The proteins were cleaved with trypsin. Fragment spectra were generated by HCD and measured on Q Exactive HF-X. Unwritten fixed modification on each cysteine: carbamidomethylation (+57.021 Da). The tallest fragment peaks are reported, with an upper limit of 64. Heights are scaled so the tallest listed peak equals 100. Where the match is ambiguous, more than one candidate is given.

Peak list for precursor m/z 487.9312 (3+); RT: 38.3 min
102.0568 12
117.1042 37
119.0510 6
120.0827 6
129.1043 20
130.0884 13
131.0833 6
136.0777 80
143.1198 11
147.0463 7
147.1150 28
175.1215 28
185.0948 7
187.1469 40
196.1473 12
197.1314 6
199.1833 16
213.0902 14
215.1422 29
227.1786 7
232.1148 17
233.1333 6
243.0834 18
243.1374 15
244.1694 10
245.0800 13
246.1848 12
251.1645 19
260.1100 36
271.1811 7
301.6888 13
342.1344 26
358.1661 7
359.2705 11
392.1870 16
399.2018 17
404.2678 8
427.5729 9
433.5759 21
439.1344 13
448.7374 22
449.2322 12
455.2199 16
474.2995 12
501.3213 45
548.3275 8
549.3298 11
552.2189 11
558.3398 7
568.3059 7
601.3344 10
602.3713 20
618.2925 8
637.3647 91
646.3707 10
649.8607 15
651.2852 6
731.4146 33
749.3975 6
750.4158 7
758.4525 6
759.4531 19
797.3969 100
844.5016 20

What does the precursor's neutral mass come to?
The calculation (m/z − 1.00728) × 3 returns 1460.772 Da.

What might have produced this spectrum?
YPDEILETPTKR, probability 0.99

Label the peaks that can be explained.
102.0568 (imm E), 136.0777 (imm Y), 175.1215 (y1), 233.1333 (a2), 251.1645 (y4(2+)), 301.6888 (y5(2+)), 342.1344 (int. PDE), 358.1661 (int. DEI), 404.2678 (y3), 433.5759 (y11(3+)), 455.2199 (int. PDEI), 501.3213 (y4), 568.3059 (int. PDEIL), 601.3344 (y10(2+)), 602.3713 (y5), 618.2925 (b5), 649.8607 (y11(2+)), 731.4146 (y6), 844.5016 (y7)